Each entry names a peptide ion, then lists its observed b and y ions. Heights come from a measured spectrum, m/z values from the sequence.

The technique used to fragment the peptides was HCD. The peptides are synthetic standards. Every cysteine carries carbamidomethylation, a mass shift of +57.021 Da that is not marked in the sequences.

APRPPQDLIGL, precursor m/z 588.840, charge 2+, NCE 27
- [132.10,0.08] (y1)
- [189.12,0.32] (y2)
- [302.21,0.15] (y3)
- [325.20,0.10] (b3)
- [381.70,0.35] (b7++)
- [438.24,0.93] (b8++)
- [494.78,0.41] (b9++)
- [523.29,0.24] (b10++)
- [553.32,0.02] (y10++)
- [647.36,0.07] (b6)
- [762.39,0.38] (b7)
- [852.48,0.07] (y8)
- [875.47,1.00] (b8)
- [988.56,0.36] (b9)
- [1008.58,0.01] (y9)
- [1045.58,0.11] (b10)

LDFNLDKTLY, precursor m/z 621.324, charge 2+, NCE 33
- [182.08,1.00] (y1)
- [229.12,0.63] (b2)
- [295.17,0.15] (y2)
- [376.19,0.08] (b3)
- [396.21,0.03] (y3)
- [474.25,0.04] (b8++)
- [490.23,0.34] (b4)
- [507.27,0.02] (y8++)
- [524.31,0.20] (y4)
- [603.31,0.14] (b5)
- [639.33,0.39] (y5)
- [718.34,0.11] (b6)
- [752.42,0.32] (y6)
- [846.44,0.11] (b7)
- [866.46,0.28] (y7)
- [947.48,0.61] (b8)
- [1013.53,0.19] (y8)
- [1060.57,0.11] (b9)
- [1128.56,0.14] (y9)

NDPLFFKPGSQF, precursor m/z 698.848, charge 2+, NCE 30
- [166.09,0.15] (y1)
- [230.08,0.32] (b2)
- [294.14,0.04] (y2)
- [327.13,0.38] (b3)
- [381.18,0.03] (y3)
- [440.21,0.14] (b4)
- [479.25,0.02] (y8++)
- [480.25,0.01] (b8++)
- [535.25,1.00] (y5)
- [584.31,0.62] (y10++)
- [587.28,0.14] (b5)
- [663.35,0.36] (y6)
- [734.35,0.05] (b6)
- [810.41,0.49] (y7)
- [957.48,0.72] (y8)
- [1070.57,0.17] (y9)
- [1167.62,0.19] (y10)

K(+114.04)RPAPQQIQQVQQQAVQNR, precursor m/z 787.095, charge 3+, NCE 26
- [175.12,0.06] (y1)
- [289.16,0.19] (y2)
- [399.25,0.15] (b2)
- [417.22,0.57] (y3)
- [422.23,0.08] (y7++)
- [460.76,0.57] (b7++)
- [516.29,0.37] (y4)
- [517.30,0.55] (b8++)
- [567.34,0.21] (b4)
- [581.33,0.43] (b9++)
- [587.33,0.41] (y5)
- [645.36,0.82] (b10++)
- [663.85,0.13] (y11++)
- [694.89,0.86] (b11++)
- [715.38,0.49] (y6)
- [758.92,0.31] (b12++)
- [792.45,0.19] (b6)
- [822.95,0.28] (b13++)
- [843.44,0.50] (y7)
- [886.98,0.22] (b14++)
- [896.97,0.14] (y15++)
- [920.51,0.27] (b7)
- [922.50,0.22] (b15++)
- [971.50,1.00] (y8)
- [972.03,0.40] (b16++)
- [1033.59,0.38] (b8)
- [1070.57,0.50] (y9)
- [1161.65,0.24] (b9)
- [1198.63,0.39] (y10)
- [1289.71,0.16] (b10)
- [1326.69,0.34] (y11)
- [1388.78,0.09] (b11)

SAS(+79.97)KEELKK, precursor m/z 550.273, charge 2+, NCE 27
- [147.11,1.00] (y1)
- [159.08,0.22] (b2)
- [275.21,0.27] (y2)
- [326.07,0.07] (b3)
- [387.74,0.10] (y6++)
- [388.29,0.25] (y3)
- [471.24,0.22] (y7++)
- [477.22,0.06] (b8++)
- [506.76,0.08] (y8++)
- [517.33,0.17] (y4)
- [583.21,0.05] (b5)
- [646.38,0.29] (y5)
- [712.25,0.13] (b6)
- [774.47,0.25] (y6)
- [825.34,0.11] (b7)
- [941.47,0.10] (y7)
- [953.43,0.19] (b8)

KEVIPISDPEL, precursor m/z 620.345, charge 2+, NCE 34
- [132.10,0.21] (y1)
- [258.14,0.28] (b2)
- [261.14,0.06] (y2)
- [284.18,0.04] (b5++)
- [357.21,0.19] (b3)
- [358.20,1.00] (y3)
- [470.30,0.79] (b4)
- [473.22,0.09] (y4)
- [490.28,0.02] (b9++)
- [560.26,0.02] (y5)
- [567.35,0.08] (b5)
- [680.43,0.08] (b6)
- [767.47,0.04] (b7)
- [770.39,0.21] (y7)
- [882.49,0.24] (b8)
- [1108.59,0.05] (b10)